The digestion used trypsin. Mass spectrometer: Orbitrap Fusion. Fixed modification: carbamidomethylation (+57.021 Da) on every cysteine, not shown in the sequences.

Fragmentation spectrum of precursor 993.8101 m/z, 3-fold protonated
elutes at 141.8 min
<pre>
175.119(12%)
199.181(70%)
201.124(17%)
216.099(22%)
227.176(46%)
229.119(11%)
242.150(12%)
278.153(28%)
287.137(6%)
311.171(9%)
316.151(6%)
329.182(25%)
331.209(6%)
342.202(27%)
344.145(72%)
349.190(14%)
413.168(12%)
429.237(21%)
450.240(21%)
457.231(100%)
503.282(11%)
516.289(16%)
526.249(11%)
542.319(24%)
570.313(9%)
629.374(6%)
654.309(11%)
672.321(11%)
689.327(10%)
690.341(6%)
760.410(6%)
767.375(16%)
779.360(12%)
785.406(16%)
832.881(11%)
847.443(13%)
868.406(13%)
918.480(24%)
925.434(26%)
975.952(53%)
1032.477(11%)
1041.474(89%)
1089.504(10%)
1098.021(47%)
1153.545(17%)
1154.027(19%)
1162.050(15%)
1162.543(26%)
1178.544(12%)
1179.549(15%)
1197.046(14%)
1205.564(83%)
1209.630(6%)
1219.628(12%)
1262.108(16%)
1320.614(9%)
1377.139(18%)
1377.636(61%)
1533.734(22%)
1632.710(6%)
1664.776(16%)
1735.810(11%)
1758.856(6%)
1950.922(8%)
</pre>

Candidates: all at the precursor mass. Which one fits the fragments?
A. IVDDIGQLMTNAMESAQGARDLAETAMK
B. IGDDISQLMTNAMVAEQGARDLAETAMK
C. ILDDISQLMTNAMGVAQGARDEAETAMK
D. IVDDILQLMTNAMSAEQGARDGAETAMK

C, ILDDISQLMTNAMGVAQGARDEAETAMK.

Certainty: 0.99
Interpreted peaks: 278.153 is y2, 349.190 is y3, 450.240 is y4, 779.360 is y7, 1178.544 is y11, 1377.636 is y13, 689.327 is y13 2+, 1533.734 is y15, 767.375 is y15 2+, 1664.776 is y16, 832.881 is y16 2+, 1735.810 is y17, 868.406 is y17 2+, 925.434 is y18 2+, 1950.922 is y19, 975.952 is y19 2+, 1041.474 is y20 2+, 1098.021 is y21 2+, 1162.050 is y22 2+, 1205.564 is y23 2+, 1262.108 is y24 2+, 1377.139 is y26 2+, 227.176 is b2, 342.202 is b3, 457.231 is b4, 570.313 is b5, 785.406 is b7, 1032.477 is y9-H2O, 1089.504 is y21-NH3 2+, 1153.545 is y22-NH3 2+, 1197.046 is y23-NH3 2+, 199.181 is a2, 429.237 is a4, 542.319 is a5, 201.124 is internal IS, 216.099 is internal SQ, 229.119 is internal LD, 242.150 is internal QL, 287.137 is internal TNA, 311.171 is internal ISQ-H2O, 316.151 is internal DIS, 329.182 is internal ISQ, 344.145 is internal LDD, 1162.543 is y22 2+ 13C, 1179.549 is y11 13C